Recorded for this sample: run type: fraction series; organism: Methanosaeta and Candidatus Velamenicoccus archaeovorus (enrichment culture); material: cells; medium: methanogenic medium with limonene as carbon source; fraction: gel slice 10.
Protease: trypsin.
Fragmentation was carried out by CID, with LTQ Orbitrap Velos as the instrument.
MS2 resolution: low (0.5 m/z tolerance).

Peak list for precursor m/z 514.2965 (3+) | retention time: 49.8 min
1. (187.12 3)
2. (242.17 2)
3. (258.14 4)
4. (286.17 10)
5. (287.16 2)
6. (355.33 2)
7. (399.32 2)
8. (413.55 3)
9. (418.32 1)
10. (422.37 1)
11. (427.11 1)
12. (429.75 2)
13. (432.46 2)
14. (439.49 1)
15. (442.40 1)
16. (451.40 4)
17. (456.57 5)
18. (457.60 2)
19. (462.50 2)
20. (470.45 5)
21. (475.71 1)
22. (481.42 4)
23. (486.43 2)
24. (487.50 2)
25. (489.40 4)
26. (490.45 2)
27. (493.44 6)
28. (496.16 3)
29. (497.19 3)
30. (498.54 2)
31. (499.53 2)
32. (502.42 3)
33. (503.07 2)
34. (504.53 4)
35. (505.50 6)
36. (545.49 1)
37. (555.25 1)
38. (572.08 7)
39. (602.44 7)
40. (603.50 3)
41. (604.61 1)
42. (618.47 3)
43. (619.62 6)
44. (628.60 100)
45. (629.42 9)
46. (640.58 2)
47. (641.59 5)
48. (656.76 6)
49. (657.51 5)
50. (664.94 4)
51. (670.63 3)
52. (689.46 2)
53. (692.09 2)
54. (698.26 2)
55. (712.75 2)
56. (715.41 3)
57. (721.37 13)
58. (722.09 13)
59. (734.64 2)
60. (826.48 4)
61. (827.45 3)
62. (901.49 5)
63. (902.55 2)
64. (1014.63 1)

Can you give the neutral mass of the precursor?
Applying (m/z − 1.00728) × 3 yields 1539.868 Da.

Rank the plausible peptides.
VWLKIPDAEAATVK
Confidence: 99%
Could also be: nothing close

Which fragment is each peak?
628.60  y12(2+)
721.37  y13(2+)
286.17  b2
572.08  y11(2+)
901.49  y9
258.14  a2
451.40  y9(2+)
489.40  y5
618.47  y6
640.58  b5
689.46  y7
902.55  y9 M+1
490.45  y5 M+1

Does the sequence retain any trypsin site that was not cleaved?
Yes: after K4 (1 in all).

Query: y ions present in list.
y5, y6, y7, y9, y11, y12 and y13.

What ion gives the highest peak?
The peak at m/z 628.60 is y12(2+): the last 12 residues (LKIPDAEAATVK), charge 2+.

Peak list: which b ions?
b2 and b5.